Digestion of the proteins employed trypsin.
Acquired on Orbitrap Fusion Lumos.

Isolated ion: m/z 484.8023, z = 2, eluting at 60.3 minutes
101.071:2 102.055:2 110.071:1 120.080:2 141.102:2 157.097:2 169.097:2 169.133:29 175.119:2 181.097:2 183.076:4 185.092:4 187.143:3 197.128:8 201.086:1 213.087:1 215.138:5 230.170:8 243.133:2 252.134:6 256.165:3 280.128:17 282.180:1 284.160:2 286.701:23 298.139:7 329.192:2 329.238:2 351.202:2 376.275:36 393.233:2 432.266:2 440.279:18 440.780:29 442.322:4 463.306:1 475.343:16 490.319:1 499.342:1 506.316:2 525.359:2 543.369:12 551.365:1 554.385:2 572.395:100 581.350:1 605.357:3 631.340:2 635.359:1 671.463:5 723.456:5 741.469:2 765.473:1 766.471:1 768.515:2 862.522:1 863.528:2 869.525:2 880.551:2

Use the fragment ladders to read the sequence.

The neutral mass calculated from the precursor m/z 484.8023 and charge 2+ is 967.590 Da.

y ions, from the C-terminus, starting at water plus a proton (19.018):
y1 376.275: +357.257 = K(+229.16)
y2 475.343: +99.068 = V
y3 572.395: +97.052 = P
y4 671.463: +99.068 = V
y5 768.515: +97.052 = P
Step from the final y ion to the whole peptide (MH+): 200.08 = a gap consistent with A + E

Starting from a proton (1.007), the b series reads from the N-terminus:
b2 201.086: +200.079 = a gap consistent with A + E
b3 298.139: +97.053 = P

These steps get as far as <gap 200.079>PVPVK[TMT6plex], leaving the gaps open.

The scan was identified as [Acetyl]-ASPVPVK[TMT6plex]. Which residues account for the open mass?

200.079: [Acetyl]-AS, 200.080 by calculation
Calculated mass 967.591 Da; observed 967.590 Da.

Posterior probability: 99%
Fragment ions: 157.097 int(SP-CO), 169.133 int(PV-CO), 183.076 b2-H2O, 185.092 int(SP), 197.128 int(PV), 201.086 b2, 230.170 whole tag, 280.128 b3-H2O, 284.160 int(SPV), 298.139 b3, 376.275 y1, 475.343 y2, 554.385 y3-H2O, 572.395 y3, 671.463 y4, 768.515 y5